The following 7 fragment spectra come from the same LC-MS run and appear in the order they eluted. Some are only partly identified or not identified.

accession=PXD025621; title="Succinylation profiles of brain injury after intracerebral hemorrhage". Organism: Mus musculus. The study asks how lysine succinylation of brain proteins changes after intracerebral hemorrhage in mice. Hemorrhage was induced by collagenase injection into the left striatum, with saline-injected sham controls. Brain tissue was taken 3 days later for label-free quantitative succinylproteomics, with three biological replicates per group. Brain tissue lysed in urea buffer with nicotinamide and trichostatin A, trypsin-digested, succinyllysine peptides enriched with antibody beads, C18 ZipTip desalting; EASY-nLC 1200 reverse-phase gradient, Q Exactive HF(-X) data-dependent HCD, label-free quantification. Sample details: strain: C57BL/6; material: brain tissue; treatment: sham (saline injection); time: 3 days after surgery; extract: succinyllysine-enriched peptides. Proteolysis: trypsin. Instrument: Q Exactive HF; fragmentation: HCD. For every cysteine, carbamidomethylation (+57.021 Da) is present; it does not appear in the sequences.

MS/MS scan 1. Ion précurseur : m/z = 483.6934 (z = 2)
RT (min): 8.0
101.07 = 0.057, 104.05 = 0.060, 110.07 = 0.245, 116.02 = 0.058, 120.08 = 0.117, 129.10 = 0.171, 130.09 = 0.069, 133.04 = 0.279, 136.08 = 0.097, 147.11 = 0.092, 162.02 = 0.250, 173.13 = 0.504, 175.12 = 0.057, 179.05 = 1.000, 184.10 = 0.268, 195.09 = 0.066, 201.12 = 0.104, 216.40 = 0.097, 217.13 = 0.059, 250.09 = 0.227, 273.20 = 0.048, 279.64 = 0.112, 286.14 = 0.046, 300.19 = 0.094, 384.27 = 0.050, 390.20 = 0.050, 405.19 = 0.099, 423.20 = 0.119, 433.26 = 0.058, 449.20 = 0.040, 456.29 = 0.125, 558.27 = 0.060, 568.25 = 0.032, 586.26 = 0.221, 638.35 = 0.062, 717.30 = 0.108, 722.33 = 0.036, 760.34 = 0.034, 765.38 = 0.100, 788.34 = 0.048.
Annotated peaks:
ion	m/z
imm M	104.05
imm H	110.07
imm C(cam)	133.04
imm Y	136.08
y1	179.05
b2	195.09
y2	250.09
internal-GK[+100.0160]	286.14
b3-H2O	405.19
b3	423.20
internal-GK[+100.0160]Y	449.20
a4	558.27
b4-H2O	568.25
b4	586.26
b5	717.30
a6	760.34
b6	788.34
Putative peptide: HGK[+100.0160]YMAC
Reliability: fairly confident, 90%
Elemental formula: C40H59N11O13S2
Theoretical neutral mass: 965.3735 Da
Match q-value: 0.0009
Specificity: one end was not made by the enzyme

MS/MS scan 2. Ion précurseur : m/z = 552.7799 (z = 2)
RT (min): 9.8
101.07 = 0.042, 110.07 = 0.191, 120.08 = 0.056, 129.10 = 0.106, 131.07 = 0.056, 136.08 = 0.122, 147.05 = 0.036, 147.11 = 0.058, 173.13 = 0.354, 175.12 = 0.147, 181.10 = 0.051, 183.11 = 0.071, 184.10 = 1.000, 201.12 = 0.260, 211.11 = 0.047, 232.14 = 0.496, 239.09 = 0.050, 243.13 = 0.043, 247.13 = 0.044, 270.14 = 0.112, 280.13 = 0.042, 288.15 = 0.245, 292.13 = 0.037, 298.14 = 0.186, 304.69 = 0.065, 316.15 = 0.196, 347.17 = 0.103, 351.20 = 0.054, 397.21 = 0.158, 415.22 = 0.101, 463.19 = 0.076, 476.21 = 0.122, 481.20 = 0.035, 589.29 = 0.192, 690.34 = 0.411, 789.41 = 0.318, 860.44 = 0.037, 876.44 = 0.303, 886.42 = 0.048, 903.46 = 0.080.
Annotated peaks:
ion	m/z
y1	175.12
a1	201.12
y2	232.14
internal-LE	243.13
a2	288.15
b2-H2O	298.14
b2	316.15
y3	347.17
b3-H2O	397.21
b3	415.22
y4	476.21
y5	589.29
y6	690.34
y7	789.41
y8	876.44
Putative peptide: K[+100.0160]SVTLEDGR
Reliability: fairly confident, 90%
Elemental formula: C45H77N13O19
Theoretical neutral mass: 1103.5459 Da
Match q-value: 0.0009
Taxon: Mus musculus
Specificity: one end was not made by the enzyme

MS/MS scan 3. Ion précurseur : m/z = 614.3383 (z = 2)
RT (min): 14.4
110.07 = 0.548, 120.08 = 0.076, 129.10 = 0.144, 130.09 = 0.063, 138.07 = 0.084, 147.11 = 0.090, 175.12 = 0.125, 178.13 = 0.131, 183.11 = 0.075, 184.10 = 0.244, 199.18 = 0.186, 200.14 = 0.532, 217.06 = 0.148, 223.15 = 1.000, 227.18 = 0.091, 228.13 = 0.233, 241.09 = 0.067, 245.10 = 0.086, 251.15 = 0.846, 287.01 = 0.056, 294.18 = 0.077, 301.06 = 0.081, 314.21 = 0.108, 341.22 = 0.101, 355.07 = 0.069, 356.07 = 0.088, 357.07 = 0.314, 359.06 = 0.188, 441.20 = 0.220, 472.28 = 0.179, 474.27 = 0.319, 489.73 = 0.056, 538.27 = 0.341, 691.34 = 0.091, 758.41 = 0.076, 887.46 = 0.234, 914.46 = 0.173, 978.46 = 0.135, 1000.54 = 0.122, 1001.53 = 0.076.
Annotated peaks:
ion	m/z
y1	175.12
a2	200.14
b2	228.13
b3	341.22
y5	758.41
y6	887.46
y7	1000.54
Putative peptide: NLIEQK[+100.0160]QVR
Reliability: leaning, 75%
Alternatives: something unlisted, doubtful, 25%

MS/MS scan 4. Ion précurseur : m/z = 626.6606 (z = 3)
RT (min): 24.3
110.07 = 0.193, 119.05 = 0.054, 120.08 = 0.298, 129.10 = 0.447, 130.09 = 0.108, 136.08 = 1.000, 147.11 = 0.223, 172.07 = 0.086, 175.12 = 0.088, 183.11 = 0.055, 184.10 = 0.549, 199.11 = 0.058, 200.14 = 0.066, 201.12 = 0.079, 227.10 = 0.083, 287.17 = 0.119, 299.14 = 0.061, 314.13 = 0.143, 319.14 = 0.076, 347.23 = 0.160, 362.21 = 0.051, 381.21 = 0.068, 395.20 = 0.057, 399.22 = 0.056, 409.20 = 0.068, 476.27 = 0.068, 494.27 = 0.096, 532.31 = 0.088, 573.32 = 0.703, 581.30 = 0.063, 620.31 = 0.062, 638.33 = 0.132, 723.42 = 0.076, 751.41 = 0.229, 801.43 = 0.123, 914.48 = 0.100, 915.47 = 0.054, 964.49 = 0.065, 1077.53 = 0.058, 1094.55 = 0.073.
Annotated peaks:
ion	m/z
imm H	110.07
y1-H2O	129.10
y1-NH3	130.09
imm Y	136.08
y1	147.11
internal-SL-H2O	183.11
internal-PE-CO	199.11
internal-SL	201.12
internal-PE	227.10
y5(2+)	287.17
internal-PES	314.13
y3	347.23
internal-IHSG	395.20
b5	494.27
y5	573.32
b6	581.30
b7-H2O	620.31
b7	638.33
b8	751.41
y6	801.43
b9	914.48
y7	964.49
b10	1077.53
Putative peptide: SGVIHSGIYYK[+100.0160]PESLK
Reliability: fairly confident, 90%
Elemental formula: C86H132N20O27
Theoretical neutral mass: 1876.9571 Da
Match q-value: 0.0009
Taxon: Mus musculus
Specificity: one end was not made by the enzyme

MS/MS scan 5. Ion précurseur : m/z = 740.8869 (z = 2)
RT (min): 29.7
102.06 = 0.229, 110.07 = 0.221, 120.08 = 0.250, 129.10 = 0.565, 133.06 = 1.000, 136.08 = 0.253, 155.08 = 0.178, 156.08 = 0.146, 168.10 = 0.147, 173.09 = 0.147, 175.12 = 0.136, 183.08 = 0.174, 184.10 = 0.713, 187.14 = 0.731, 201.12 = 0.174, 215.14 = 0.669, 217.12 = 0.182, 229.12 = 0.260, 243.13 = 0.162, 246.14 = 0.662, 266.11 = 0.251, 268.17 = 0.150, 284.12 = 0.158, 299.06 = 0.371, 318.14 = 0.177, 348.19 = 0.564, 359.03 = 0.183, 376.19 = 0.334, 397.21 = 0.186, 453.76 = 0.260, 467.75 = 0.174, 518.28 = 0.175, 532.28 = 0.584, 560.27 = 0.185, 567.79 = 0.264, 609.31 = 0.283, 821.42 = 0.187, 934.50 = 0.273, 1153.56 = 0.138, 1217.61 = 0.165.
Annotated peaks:
ion	m/z
imm E	102.06
imm F	120.08
y1	133.06
imm Y	136.08
internal-PG	155.08
internal-AT	173.09
internal-TL-CO	187.14
a1	201.12
internal-TL	215.14
y2-NH3	229.12
internal-LE	243.13
y2	246.14
internal-PGY	318.14
a2	348.19
b2	376.19
b7(2+)	467.75
b8(2+)	532.28
b9(2+)	567.79
b10-H2O(2+)	609.31
b6	821.42
b7	934.50
b10-H2O	1217.61
Putative peptide: K[+100.0160]FKPGYLEATLN
Reliability: leaning, 75%
Alternatives: KFK[+100.0160]PGYLEATLN, doubtful, 10%
Too few site-determining ions to place the modification firmly.
Taxon: Mus musculus

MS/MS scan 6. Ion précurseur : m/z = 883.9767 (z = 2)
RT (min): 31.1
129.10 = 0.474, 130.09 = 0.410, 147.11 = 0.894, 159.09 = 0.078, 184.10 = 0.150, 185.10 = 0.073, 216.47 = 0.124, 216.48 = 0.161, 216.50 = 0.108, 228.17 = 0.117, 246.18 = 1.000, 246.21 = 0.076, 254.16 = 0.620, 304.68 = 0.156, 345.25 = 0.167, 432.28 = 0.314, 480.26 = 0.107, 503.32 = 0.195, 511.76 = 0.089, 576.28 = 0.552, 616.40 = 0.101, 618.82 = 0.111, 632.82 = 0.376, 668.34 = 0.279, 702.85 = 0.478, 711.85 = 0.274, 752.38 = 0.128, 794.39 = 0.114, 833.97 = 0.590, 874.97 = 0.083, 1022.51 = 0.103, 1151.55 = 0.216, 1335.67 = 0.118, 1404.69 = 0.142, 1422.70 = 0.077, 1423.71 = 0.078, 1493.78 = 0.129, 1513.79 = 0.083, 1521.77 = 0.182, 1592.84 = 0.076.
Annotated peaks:
ion	m/z
y1-H2O	129.10
y1-NH3	130.09
y1	147.11
imm W	159.09
y2-H2O	228.17
y2	246.18
b2	254.16
y3	345.25
y4	432.28
b4	480.26
y5	503.32
b7(2+)	511.76
b8(2+)	576.28
y6	616.40
b9(2+)	632.82
b10(2+)	668.34
b11-H2O(2+)	702.85
b11(2+)	711.85
b12-H2O(2+)	752.38
b6	794.39
prec-H2O(2+)	874.97
b7	1022.51
b8	1151.55
b10	1335.67
b11-H2O	1404.69
b11	1422.70
b11 isotope	1423.71
a12	1493.78
y12	1513.79
b12	1521.77
Putative peptide: PRPEQWK[+100.0160]EIASVVK
Reliability: fairly confident, 90%
Elemental formula: C80H127N21O24
Theoretical neutral mass: 1765.9363 Da
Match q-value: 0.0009
Taxon: Mus musculus
Specificity: one end was not made by the enzyme

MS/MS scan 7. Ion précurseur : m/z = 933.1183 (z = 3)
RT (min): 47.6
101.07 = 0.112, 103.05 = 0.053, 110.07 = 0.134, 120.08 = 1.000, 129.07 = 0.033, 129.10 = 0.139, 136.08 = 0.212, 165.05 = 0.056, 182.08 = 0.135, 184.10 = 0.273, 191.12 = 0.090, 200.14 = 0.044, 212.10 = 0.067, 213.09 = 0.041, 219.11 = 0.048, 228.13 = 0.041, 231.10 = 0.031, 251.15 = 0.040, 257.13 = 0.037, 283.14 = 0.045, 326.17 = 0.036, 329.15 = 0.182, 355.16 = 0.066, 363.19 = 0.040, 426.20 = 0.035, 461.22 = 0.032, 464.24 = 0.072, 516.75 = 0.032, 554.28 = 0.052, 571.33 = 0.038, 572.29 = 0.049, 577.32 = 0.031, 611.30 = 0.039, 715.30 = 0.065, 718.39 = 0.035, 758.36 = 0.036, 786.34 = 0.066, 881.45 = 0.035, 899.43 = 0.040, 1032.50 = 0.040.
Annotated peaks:
ion	m/z
imm Q	101.07
imm H	110.07
imm F	120.08
internal-AG	129.07
imm Y	136.08
y1	182.08
internal-AF-CO	191.12
b2-H2O	213.09
internal-AF	219.11
b2	231.10
internal-HL	251.15
internal-QQ	257.13
b3-H2O	326.17
y2	329.15
internal-PEQ	355.16
internal-PEQA	426.20
internal-GFQQ	461.22
b8(2+)	516.75
b4-H2O	554.28
b4	572.29
b5-H2O	611.30
b8	1032.50
Putative peptide: ETIK[+100.0160]GFQQILAGEYDHLPEQAFY
Reliability: tentative, 40%
Alternatives: something unlisted, tentative, 60%